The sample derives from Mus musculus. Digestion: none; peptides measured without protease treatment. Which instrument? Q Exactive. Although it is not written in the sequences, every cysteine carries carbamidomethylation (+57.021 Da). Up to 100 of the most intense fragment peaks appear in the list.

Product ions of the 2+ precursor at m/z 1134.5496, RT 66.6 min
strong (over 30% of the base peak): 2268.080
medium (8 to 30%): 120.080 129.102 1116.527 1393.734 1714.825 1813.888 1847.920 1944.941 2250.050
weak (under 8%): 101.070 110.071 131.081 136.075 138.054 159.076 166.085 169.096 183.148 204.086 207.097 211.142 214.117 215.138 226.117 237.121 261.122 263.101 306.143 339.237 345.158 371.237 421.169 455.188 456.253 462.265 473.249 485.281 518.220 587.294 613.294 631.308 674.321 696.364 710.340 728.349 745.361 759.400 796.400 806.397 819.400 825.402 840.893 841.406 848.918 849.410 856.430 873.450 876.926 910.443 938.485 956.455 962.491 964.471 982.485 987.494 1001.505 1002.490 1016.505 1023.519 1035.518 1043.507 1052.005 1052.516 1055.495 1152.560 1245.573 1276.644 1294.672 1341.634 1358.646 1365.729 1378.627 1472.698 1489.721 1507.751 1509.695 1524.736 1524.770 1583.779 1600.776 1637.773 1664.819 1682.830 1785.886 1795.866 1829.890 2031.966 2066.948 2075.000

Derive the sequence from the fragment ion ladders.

A neutral mass of 2267.085 Da follows from the precursor at m/z 1134.5496 with charge 2+.

y ladder, read from the C-terminal end, beginning with water plus a proton (19.018):
y1 166.085: +147.067 = F
y2 237.121: +71.036 = A
y4 455.188: +218.067 = maybe A + M(+15.99), or M + S; order not shown
y? 796.400: +341.212 = a gap, left open
y? 910.443: +114.043 = N
y? 1023.519: +113.076 = L/I
y? 1152.560: +129.041 = E
y? 1509.695: +357.135 = a gap, left open
y? 1637.773: +128.078 = K
y? 1847.920: +210.147 = maybe L/I + P; order not shown
What remains between the final y ion and the whole peptide (MH+)? 420.17 = a gap, left open

b ladder as read from the N-terminus, with a proton (1.007) as the base:
b2 159.076: +158.069 = maybe A + S, or G + T; order not shown
b3 306.143: +147.067 = F
b4 421.169: +115.026 = D
b5 518.220: +97.051 = P
b6 631.308: +113.088 = L/I
b7 759.400: +128.092 = K
b8 873.450: +114.050 = N
b9 1001.505: +128.055 = Q
b10 1116.527: +115.022 = D
b11 1245.573: +129.046 = E
b12 1358.646: +113.073 = L/I
b13 1472.698: +114.052 = N
b14 1600.776: +128.078 = K
b15 1714.825: +114.049 = N
b16 1813.888: +99.063 = V
b17 1944.941: +131.053 = M
b18 2031.966: +87.025 = S
How far from the last b ion to MH+ minus water? 218.12 = maybe A + F; order not shown

So far the sequence reads [158.069 Da]FDPLKNQDELNKNVMSAF, with masses in place of the unread parts. Each L may be isoleucine.

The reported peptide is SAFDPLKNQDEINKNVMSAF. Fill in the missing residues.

158.069 Da is SA, whose residues add up to 158.069.
Calculated mass 2267.089 Da; observed 2267.085 Da.

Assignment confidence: confident, 99%
Assigned peaks:
- precursor, 2268.080
- y16, 1847.920
- b16, 1813.888
- imm(F), 120.080
- b15, 1714.825
- b10, 1116.527
- b17, 1944.941
- b6, 631.308
- b13, 1472.698
- int(PLK), 339.237
- y8, 910.443
- b2, 159.076
- y16-H2O, 1829.890
- b4, 421.169
- b11, 1245.573
- b16-H2O, 1795.866
- y13, 1509.695
- b12, 1358.646
- y7, 796.400
- b15-NH3++, 849.410
- a2, 131.081
- int(FD), 263.101
- int(PL-CO), 183.148
- int(NV), 214.117
- b13-NH3++, 728.349
- b19++, 1052.005
- int(PLKNQD), 696.364
- int(PL), 211.142
- b9, 1001.505
- b15-H2O++, 848.918
- y10, 1152.560
- b19-NH3++, 1043.507
- b14-NH3, 1583.779
- y18++, 1055.495
- b3, 306.143
- b5, 518.220
- b18, 2031.966
- y1, 166.085
- b7, 759.400
- b14, 1600.776
- b17-NH3++, 964.471
- imm(Q), 101.070
- b8-NH3, 856.430
- y14++, 819.400
- b6-H2O, 613.294
- b8, 873.450
- y9, 1023.519
- int(NVM), 345.158
- y2, 237.121
- b18++, 1016.505
- b12-NH3, 1341.634
- y14, 1637.773
- int(KNVM), 473.249
- int(NKNV), 456.253
- y12-NH3, 1378.627
- y4, 455.188